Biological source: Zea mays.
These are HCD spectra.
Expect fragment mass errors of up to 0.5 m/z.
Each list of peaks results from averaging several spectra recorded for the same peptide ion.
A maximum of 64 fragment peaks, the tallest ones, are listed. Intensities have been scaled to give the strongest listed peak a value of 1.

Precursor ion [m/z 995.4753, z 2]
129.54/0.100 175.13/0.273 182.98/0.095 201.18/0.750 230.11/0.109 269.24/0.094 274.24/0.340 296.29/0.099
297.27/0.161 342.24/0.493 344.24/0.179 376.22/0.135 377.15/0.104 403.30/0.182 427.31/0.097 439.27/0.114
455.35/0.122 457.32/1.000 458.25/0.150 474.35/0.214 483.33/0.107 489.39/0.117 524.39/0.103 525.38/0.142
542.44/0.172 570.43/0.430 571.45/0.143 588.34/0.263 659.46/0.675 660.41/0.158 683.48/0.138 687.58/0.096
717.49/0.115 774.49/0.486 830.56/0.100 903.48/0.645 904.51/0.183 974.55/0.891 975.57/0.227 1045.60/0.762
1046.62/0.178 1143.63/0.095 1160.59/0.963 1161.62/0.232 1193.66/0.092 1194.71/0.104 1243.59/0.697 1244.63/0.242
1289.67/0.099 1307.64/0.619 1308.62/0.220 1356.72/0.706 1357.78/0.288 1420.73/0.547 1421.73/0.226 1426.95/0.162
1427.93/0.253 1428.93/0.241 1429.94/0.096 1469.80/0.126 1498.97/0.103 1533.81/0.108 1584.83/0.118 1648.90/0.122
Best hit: DLLDILM[+15.9949]DAAEDANAEVR, probability 0.99
Formula: C82H136N22O33S
Backbone bonds with an ion: 15 of 17
Stretches of unproven order: D1-L3
Fragment ions:
129.54/0.100(none) 175.13/0.273(y(1)) 182.98/0.095(none) 201.18/0.750(a(2)) 230.11/0.109(none) 269.24/0.094(none) 274.24/0.340(y(2)) 296.29/0.099(none)
297.27/0.161(none) 342.24/0.493(b(3)) 344.24/0.179(none) 376.22/0.135(none) 377.15/0.104(none) 403.30/0.182(y(3)) 427.31/0.097(none) 439.27/0.114(b(4)-18)
455.35/0.122(none) 457.32/1.000(b(4)) 458.25/0.150(b(4) iso1) 474.35/0.214(y(4)) 483.33/0.107(none) 489.39/0.117(none) 524.39/0.103(none) 525.38/0.142(none)
542.44/0.172(a(5)) 570.43/0.430(b(5)) 571.45/0.143(b(5) iso1) 588.34/0.263(y(5)) 659.46/0.675(y(6)) 660.41/0.158(y(6) iso1) 683.48/0.138(b(6)) 687.58/0.096(none)
717.49/0.115(none) 774.49/0.486(y(7)) 830.56/0.100(b(7)) 903.48/0.645(y(8)) 904.51/0.183(y(8) iso1) 974.55/0.891(y(9)) 975.57/0.227(y(9) iso1) 1045.60/0.762(y(10))
1046.62/0.178(y(10) iso1) 1143.63/0.095(y(11)-17) 1160.59/0.963(y(11)) 1161.62/0.232(y(11) iso1) 1193.66/0.092(none) 1194.71/0.104(none) 1243.59/0.697(none) 1244.63/0.242(none)
1289.67/0.099(y(12)-18) 1307.64/0.619(y(12)) 1308.62/0.220(y(12) iso1) 1356.72/0.706(none) 1357.78/0.288(none) 1420.73/0.547(y(13)) 1421.73/0.226(y(13) iso1) 1426.95/0.162(none)
1427.93/0.253(none) 1428.93/0.241(none) 1429.94/0.096(none) 1469.80/0.126(none) 1498.97/0.103(none) 1533.81/0.108(y(14)) 1584.83/0.118(none) 1648.90/0.122(y(15))